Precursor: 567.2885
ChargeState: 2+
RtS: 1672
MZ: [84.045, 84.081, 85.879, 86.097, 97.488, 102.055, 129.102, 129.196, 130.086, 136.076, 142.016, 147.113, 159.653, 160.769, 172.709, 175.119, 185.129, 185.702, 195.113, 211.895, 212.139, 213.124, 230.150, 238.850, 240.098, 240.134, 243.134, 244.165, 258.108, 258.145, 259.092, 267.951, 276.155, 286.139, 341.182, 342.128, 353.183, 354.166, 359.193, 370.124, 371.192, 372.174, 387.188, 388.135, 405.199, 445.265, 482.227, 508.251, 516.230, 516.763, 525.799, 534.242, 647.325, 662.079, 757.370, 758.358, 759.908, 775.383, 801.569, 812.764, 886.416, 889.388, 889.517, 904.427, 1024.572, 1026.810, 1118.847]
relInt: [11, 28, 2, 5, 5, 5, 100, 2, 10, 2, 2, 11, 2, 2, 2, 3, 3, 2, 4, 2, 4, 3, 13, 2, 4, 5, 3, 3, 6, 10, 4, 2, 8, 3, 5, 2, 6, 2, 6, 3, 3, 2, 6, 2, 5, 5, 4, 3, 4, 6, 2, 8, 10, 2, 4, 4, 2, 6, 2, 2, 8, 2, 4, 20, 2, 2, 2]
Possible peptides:
1) TKEQLEEEK [99%]
Calculated mass: 1132.5612 Da
Matched intensity: 77%
Precursor neutral mass: 1132.562 Da
Interpreted peaks: 147.113: y1+, 276.155: y2+, 405.199: y3+, 534.242: y4+, 647.325: y5+, 775.383: y6+, 904.427: y7+, 516.763: y8++, 230.150: b2+, 359.193: b3+, 129.102: y1-H2O+, 130.086: y1-NH3+, 258.145: y2-H2O+, 387.188: y3-H2O+, 516.230: y4-H2O+, 757.370: y6-H2O+, 758.358: y6-NH3+, 886.416: y7-H2O+, 508.251: y8-NH3++, 212.139: b2-H2O+, 213.124: b2-NH3+, 341.182: b3-H2O+, 353.183: internal EQL-H2O, 354.166: internal LEE-H2O, 370.124: internal EEE-H2O, 371.192: internal EQL, 372.174: internal LEE, 388.135: internal EEE, 84.045: immonium E-H2O, 84.081: immonium K-NH3, 86.097: immonium L/I, 102.055: immonium E

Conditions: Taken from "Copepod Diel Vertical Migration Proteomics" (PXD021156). Sample details: organism: Pleuromamma xiphias; material: whole body (single copepod); setting: open ocean, subtropical Atlantic, plankton tow. Digestion: trypsin. Note that the data were acquired on Q Exactive with HCD fragmentation.